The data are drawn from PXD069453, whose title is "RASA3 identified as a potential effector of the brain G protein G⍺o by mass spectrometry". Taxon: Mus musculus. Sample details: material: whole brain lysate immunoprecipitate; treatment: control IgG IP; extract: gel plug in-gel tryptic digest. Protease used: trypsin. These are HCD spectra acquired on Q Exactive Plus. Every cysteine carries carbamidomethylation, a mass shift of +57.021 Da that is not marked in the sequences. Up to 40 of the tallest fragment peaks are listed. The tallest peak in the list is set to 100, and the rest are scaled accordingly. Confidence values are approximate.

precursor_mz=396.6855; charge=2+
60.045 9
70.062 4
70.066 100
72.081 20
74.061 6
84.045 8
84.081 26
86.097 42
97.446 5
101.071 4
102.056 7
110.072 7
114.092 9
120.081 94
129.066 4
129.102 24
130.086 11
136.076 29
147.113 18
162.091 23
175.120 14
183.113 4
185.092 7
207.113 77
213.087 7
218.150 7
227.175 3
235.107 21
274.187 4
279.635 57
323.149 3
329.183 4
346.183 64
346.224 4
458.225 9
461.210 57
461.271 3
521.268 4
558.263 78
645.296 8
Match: FSPDGNR
Probability correct: 99%
Modified residues: none | Calculated monoisotopic mass: 791.3562 Da | Explained intensity: 67% | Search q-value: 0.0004 | Taxon: Mus musculus | Observed mass: 791.356 Da
Assigned peaks:
| m/z | ion |
|---|---|
| 60.045 | imm. S |
| 70.066 | imm. P |
| 120.081 | imm. F |
| 175.120 | y1 |
| 185.092 | internal SP |
| 207.113 | a2 |
| 213.087 | internal PD |
| 235.107 | b2 |
| 279.635 | y5++ |
| 323.149 | y6++ |
| 346.183 | y3 |
| 461.210 | y4 |
| 558.263 | y5 |
| 645.296 | y6 |